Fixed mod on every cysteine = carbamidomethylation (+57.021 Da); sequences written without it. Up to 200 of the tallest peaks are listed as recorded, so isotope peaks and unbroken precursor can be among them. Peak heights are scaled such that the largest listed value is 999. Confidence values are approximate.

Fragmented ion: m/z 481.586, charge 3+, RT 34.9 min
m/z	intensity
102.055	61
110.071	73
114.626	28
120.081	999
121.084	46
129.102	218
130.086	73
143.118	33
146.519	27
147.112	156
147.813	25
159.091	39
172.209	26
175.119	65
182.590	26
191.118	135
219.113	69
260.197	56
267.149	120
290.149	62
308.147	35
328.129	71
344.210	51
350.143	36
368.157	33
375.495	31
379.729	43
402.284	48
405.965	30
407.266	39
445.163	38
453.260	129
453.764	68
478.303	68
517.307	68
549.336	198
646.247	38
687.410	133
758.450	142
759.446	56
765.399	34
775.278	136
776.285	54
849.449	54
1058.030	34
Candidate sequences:
1) ENFFFAGIDKVR [0.99]
Elemental formula: C68H99N17O18; Monoisotopic mass: 1441.7354 Da; Matched intensity: 51%; Bonds covered: 6 of 11; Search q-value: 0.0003; Stretches of unproven order: E1-F4, G7-I8, K10-V11
Labelled peaks: 102.055 a1 | 120.081 imm(F) | 121.084 imm(F) 13C | 175.119 y1 | 191.118 internal FA-CO | 219.113 internal FA | 344.210 y6^2+ | 379.729 y7^2+ | 402.284 y3 | 453.260 y8^2+ | 453.764 y8^2+ 13C | 517.307 y4 | 687.410 y6 | 758.450 y7

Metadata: Sampled organism(s): Musa AAB Group. Fruit pulp proteomes of two plantain banana cultivars were followed from bunch emergence to maturity to study starch and sugar synthesis and breakdown. Five plants per cultivar were sampled repeatedly, one fruit per plant, at successive weeks after bunch emergence (6 to 12 weeks analysed by proteomics), combined with metabolite quantification and flux modelling. Sample conditions: material: fruit pulp; extract: phenol extraction, ammonium acetate precipitation, tryptic digest. Protease for the digest: trypsin. Acquisition was done on Q Exactive.